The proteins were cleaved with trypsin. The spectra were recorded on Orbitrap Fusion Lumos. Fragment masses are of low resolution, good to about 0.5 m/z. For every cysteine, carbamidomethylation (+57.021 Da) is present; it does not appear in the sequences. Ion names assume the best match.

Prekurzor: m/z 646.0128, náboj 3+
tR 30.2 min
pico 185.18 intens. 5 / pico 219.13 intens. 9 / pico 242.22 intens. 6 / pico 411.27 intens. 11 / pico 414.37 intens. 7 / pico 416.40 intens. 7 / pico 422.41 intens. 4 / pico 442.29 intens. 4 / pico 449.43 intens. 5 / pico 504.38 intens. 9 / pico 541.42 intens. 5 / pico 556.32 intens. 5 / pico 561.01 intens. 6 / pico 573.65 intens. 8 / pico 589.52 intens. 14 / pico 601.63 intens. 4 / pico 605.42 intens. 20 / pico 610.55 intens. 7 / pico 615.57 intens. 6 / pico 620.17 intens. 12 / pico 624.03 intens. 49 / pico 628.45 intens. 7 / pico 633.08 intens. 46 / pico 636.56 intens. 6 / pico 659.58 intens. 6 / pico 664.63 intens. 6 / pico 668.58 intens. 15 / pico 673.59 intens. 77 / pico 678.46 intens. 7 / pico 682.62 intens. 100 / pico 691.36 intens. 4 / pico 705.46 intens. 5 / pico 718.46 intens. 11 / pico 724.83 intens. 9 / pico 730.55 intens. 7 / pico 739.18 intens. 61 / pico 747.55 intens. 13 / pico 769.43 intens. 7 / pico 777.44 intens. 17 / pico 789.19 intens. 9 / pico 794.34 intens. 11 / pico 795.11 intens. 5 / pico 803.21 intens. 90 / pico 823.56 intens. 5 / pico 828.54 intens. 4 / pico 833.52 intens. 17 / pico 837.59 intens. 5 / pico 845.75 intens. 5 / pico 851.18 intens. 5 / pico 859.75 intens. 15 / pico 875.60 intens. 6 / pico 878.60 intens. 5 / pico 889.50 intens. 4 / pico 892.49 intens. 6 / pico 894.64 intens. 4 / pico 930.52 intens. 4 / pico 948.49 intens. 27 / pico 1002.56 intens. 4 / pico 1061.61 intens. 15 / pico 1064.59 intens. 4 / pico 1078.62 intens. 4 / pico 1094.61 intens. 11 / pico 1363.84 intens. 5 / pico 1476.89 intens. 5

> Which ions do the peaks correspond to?
y2 = 219.13, y9 = 930.52, b5 = 541.42, b6 = 678.46, b7 = 777.44, b8 = 878.60, b10²⁺ = 561.01, b12²⁺ = 633.08, b13 = 1363.84, b13²⁺ = 682.62, b14 = 1476.89, b14²⁺ = 739.18, b15²⁺ = 803.21, b16²⁺ = 859.75, y5-NH3 = 556.32, b12-H2O²⁺ = 624.03, b13-H2O²⁺ = 673.59, b11²⁺ or y16³⁺ = 589.52, b15-H2O²⁺ or b15-NH3²⁺ = 794.34

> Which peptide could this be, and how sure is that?
1) LGRDVHVTQNGSVIQLAE (0.99)

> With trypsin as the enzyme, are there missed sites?
Missed sites: 1, after R3.

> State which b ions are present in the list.
b5, b6, b7, b8, b10, b12, b13, b14, b15 and b16.

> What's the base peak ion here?
At m/z 682.62 the ion is b13²⁺, which denotes the first 13 residues (LGRDVHVTQNGSV), charge 2+.

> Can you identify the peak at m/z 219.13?
m/z 219.13 corresponds to y2, i.e. the last 2 residues (AE), charge 1+.